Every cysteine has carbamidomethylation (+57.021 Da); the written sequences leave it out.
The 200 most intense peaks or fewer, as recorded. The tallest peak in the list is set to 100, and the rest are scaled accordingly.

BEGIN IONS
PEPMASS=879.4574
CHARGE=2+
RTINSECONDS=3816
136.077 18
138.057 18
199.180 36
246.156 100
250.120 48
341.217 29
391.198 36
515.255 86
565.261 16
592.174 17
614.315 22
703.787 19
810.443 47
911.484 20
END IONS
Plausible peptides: {"LLNYLDDTPVVPGDAR": "90%"}
Molecular formula: C78H124N20O26 | Theoretical neutral mass: 1756.8996 Da | Mass error: +0.4 ppm | Matched intensity: 77% | Bonds covered: 6 of 15 | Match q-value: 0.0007 | Taxon: Aspergillus fumigatus | Precursor neutral mass: 1756.900 Da | Residues whose order the peaks leave open: L1-N3, Y4-D7, P9-V10, P12-D14, A15-R16
Fragment matches: y2 +AR = 246.16 | y5 +PGD = 515.26 | y6 +V = 614.32 | y8 +PV = 810.44 | y9 +T = 911.48 | b3 +LLN = 341.22 | a2 = 199.18 | LNY internal = 391.20 | Y immonium = 136.08

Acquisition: Organism(s): Aspergillus fumigatus CEA10. Surface proteins of Aspergillus fumigatus were labelled with Sulfo-NHS-LC-Biotin at several developmental stages (dormant conidia, swollen conidia, germlings, hyphae). Biotinylated samples were compared with non-biotinylated controls, and PBS and SDS extracts were analysed separately. Cleavage enzyme: trypsin. The instrument used was Q Exactive HF.